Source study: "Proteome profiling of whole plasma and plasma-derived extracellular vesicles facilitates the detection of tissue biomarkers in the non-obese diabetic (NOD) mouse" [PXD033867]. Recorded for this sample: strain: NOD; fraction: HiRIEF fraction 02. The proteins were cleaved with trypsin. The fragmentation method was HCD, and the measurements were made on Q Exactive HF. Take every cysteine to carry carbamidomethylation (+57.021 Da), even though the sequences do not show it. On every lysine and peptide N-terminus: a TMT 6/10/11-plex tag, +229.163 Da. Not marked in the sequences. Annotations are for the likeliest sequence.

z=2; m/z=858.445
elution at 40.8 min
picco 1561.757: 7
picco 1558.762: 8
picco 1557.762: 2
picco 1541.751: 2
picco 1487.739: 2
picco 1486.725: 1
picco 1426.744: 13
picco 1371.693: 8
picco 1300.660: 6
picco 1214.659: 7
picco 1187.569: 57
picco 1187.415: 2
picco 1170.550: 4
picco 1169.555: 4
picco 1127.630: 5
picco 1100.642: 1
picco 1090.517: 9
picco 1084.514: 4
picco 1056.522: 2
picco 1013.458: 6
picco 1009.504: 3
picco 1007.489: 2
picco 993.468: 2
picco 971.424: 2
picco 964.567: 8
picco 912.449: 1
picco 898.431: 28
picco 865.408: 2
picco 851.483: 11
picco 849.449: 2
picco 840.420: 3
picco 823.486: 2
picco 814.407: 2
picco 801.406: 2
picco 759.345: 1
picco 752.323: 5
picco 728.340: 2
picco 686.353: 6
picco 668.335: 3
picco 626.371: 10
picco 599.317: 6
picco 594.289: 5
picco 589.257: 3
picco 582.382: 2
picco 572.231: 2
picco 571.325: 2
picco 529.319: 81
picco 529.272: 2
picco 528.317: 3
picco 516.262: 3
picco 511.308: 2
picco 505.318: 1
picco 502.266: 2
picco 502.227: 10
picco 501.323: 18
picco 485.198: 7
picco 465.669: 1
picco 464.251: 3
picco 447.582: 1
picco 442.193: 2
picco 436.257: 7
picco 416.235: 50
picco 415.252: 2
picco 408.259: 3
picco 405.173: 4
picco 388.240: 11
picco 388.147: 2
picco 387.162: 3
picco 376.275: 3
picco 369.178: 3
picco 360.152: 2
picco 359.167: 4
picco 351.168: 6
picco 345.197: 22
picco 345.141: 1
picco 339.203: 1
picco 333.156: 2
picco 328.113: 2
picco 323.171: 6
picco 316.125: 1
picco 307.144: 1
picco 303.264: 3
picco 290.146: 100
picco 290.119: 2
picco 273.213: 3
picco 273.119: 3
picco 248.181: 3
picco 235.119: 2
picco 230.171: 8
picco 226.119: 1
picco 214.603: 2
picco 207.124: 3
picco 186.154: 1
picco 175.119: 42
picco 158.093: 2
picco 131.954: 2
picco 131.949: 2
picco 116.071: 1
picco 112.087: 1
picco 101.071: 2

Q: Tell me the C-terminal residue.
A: R, arginine.

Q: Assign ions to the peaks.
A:
* 101.071 = Imm-Q
* 112.087 = Imm-R-NH3
* 158.093 = y(1)-NH3
* 175.119 = y(1)
* 226.119 = internal PQ
* 230.171 = cleaved tag
* 273.119 = y(2)-NH3
* 290.146 = y(2)
* 323.171 = internal PPQ
* 328.113 = internal PN[Deamidated]D
* 339.203 = internal PQI
* 345.197 = b(1)
* 387.162 = y(3)-H2O
* 388.147 = y(3)-NH3
* 388.240 = a(2)
* 405.173 = y(3)
* 416.235 = b(2)
* 436.257 = internal LPPQ
* 485.198 = y(4)-NH3
* 501.323 = a(3)
* 502.227 = y(4)
* 502.266 = internal PQIY
* 511.308 = b(3)-H2O
* 529.319 = b(3)
* 572.231 = y(5)-NH3
* 589.257 = y(5)
* 594.289 = y(10)(2+)
* 599.317 = internal PPQIY
* 626.371 = b(4)
* 686.353 = y(12)(2+)
* 752.323 = y(6)
* 823.486 = a(6)
* 851.483 = b(6)
* 865.408 = y(7)
* 964.567 = b(7)
* 993.468 = y(8)
* 1090.517 = y(9)
* 1127.630 = b(8)
* 1169.555 = y(10)-H2O
* 1170.550 = y(10)-NH3
* 1187.569 = y(10)
* 1214.659 = b(9)
* 1300.660 = y(11)
* 1371.693 = y(12)
* 1426.744 = b(11)

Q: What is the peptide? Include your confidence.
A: DALPPQIYSPN[Deamidated]DR [99%]